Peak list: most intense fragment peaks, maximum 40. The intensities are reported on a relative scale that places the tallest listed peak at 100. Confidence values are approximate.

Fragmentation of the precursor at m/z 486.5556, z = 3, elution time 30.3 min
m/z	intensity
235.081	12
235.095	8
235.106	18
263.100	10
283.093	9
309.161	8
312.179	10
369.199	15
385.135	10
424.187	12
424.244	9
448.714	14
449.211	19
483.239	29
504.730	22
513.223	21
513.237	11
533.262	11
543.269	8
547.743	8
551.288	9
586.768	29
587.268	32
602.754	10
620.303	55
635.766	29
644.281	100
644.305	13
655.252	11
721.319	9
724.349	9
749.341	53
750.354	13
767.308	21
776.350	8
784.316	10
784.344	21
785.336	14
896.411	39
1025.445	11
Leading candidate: GIDFEFEHNGHR
Chance of being right: 99%
Molecular formula: C64H88N20O20
Theoretical neutral mass: 1456.6484 Da
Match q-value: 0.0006
Residues whose order the peaks leave open: G1-I2, H11-R12
Peak annotations:
y2 +HR	312.179
y3 +G	369.199
y4 +N	483.239
y5 +H	620.303
y6 +E	749.341
y7 +F	896.411
y7^2+	448.714
y8 +E	1025.445
y8^2+	513.237
y9^2+ +F	586.768
y10^2+ +D	644.281
y10-17^2+	635.766
int. FEF	424.187
y9^2+ isotope	587.268

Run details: The sample analysed here came from Adineta vaga. Experimental condition: material: whole animal soluble protein extract. The peptides come from proteins digested with trypsin. Instrument | timsTOF Pro.